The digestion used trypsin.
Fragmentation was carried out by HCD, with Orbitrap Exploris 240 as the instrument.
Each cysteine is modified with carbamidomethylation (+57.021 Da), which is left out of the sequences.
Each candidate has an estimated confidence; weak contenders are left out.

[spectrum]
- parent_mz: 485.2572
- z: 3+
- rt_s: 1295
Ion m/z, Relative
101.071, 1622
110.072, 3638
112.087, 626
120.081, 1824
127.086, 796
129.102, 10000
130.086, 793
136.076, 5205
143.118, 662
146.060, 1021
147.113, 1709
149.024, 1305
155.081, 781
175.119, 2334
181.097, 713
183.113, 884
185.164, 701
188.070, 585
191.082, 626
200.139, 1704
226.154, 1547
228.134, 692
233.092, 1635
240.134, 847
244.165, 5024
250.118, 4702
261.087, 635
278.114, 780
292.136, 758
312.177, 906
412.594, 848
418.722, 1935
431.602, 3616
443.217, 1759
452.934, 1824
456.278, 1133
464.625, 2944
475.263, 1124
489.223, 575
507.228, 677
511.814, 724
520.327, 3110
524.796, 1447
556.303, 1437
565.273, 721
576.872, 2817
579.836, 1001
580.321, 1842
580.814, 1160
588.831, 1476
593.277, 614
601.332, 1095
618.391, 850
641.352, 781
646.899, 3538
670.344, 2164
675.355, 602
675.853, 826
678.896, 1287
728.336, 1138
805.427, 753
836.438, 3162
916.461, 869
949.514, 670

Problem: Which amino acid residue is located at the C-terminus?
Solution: K, lysine.

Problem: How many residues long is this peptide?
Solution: Residue count: 12.

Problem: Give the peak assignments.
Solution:
m/z 147.113: y1
m/z 244.165: y2
m/z 836.438: y7
m/z 418.722: y7²⁺
m/z 949.514: y8
m/z 475.263: y8²⁺
m/z 524.796: y9²⁺
m/z 588.831: y10²⁺
m/z 278.114: b2
m/z 129.102: y1-H2O
m/z 130.086: y1-NH3
m/z 226.154: y2-H2O
m/z 580.321: y10-NH3²⁺
m/z 261.087: b2-NH3
m/z 250.118: a2
m/z 593.277: internal PDRSH
m/z 101.071: immonium Q
m/z 110.072: immonium H
m/z 112.087: immonium R-NH3
m/z 136.076: immonium Y

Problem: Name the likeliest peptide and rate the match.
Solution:
1. NYQVLPDRSHPK (prob. 99%)

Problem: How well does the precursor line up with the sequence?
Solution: The theoretical value, m/z 485.2564, yields a relative error of +1.7 ppm.

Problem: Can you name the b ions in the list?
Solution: b2.

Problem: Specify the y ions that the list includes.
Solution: y1, y2, y7, y8, y9 and y10.

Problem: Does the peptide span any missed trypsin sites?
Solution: 1; cleavage was missed after R8.